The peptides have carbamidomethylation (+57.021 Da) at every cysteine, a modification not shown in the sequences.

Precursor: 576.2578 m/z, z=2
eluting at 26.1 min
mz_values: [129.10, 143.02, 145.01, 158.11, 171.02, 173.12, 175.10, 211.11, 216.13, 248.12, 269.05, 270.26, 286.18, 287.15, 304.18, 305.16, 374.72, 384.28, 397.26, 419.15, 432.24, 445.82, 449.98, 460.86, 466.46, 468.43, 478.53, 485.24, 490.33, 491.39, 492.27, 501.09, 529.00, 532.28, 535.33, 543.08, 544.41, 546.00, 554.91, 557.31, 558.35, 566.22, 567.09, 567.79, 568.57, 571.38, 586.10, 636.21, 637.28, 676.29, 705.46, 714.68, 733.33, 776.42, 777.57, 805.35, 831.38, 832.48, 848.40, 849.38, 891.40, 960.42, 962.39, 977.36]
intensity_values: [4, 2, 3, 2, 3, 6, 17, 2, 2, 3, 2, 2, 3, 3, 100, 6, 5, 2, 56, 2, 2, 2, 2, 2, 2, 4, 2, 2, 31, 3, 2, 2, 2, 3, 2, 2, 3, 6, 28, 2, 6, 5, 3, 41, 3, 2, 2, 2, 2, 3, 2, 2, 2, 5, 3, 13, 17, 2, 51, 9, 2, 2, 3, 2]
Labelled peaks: 175.10 (y1 +R), 304.18 (y2 +E), 419.15 (y3 +D), 566.22 (y4 +F), 397.26 (y6^2+ +AR), 490.33 (y8^2+ +AD), 173.12 (b1 +(carb)-E), 733.33 (b6), 848.40 (b7 +D), 977.36 (b8 +E), 158.11 (y1-17), 286.18 (y2-18), 776.42 (y6-17), 891.40 (y7-17), 962.39 (y8-17), 831.38 (b7-17), 960.42 (b8-17), 145.01 (a1), 216.13 (a2), 777.57 (y6-17 iso1), 832.48 (b7-17 iso1), 849.38 (b7 iso1)
Proposed peptides:
1. (carb)-EADARFDER - probable, 90%
Mods: carbamylation on the N-terminus; Elemental formula: C46H70N16O19; Bond coverage: 6 of 8; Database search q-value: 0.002; Protein: DUF2171 domain-containing protein (N4G62_07690, A0ABU5LPN5); Location: 217-225; Neutral mass: 1150.501 Da; Order taken from the database: A2-D3, A4-R5

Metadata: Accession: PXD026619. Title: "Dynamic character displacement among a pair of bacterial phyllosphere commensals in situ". The study covers Rhizobium sp. Leaf68 and Sphingomonas sp. Leaf257. Proteins were proteolysed with trypsin. Mass spectrometer: Orbitrap Fusion. Fragmentation method: HCD. The fragment scans are low resolution (about ±0.5 m/z).